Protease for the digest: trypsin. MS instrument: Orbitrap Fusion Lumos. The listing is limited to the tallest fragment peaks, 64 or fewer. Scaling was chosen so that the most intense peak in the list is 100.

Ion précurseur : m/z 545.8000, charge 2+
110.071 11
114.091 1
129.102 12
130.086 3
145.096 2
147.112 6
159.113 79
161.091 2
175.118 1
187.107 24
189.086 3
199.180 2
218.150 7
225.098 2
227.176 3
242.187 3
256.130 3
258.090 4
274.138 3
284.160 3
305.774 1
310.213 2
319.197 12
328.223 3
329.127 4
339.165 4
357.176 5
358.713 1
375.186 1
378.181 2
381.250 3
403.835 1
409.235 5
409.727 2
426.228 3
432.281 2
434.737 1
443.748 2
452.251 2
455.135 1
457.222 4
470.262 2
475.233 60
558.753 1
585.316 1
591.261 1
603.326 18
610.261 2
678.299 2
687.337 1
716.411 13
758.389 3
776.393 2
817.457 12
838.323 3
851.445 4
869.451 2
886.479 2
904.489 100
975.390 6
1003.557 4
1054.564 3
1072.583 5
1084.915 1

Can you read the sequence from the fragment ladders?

With a charge of 2+, the precursor at m/z 545.8000 amounts to 1089.585 Da as a neutral molecule.

y series, reading in from the C-terminus, initial value water plus a proton (19.018):
y1 147.112: +128.094 = K
y2 218.150: +71.038 = A
y3 378.181: +160.031 = C(+57.02)
y4 475.233: +97.052 = P
y5 603.326: +128.093 = K
y6 716.411: +113.085 = L/I
y7 817.457: +101.046 = T
y8 904.489: +87.032 = S
y9 1003.557: +99.068 = V
Interval from the last y ion to the full peptide (MH+): 87.04 = S

Reading the b ions from the N-terminus, with a proton (1.007) as the start:
b2 187.107: +186.100 = a mass that would fit S + V
b3 274.138: +87.031 = S
b4 375.186: +101.048 = T

The peptide SVSTLKPC[+57.0215]AK is the match, with a theoretical mass of 1089.585 Da. The mass differences alone cannot distinguish L from I.

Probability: 99%
Annotation:
y1-H2O	129.102
y1-NH3	130.086
y1	147.112
a2	159.113
ST-CO internal	161.091
b2	187.107
ST internal	189.086
y2	218.150
LK internal	242.187
b3-H2O	256.130
PC[+57.0215] internal	258.090
b3	274.138
PC[+57.0215]A internal	329.127
b4-H2O	357.176
y6^2+	358.713
b4	375.186
y3	378.181
y7^2+	409.235
y4-H2O	457.222
b5-H2O	470.262
y4	475.233
y5	603.326
y6	716.411
y7	817.457
y8-H2O	886.479
y8	904.489
y9	1003.557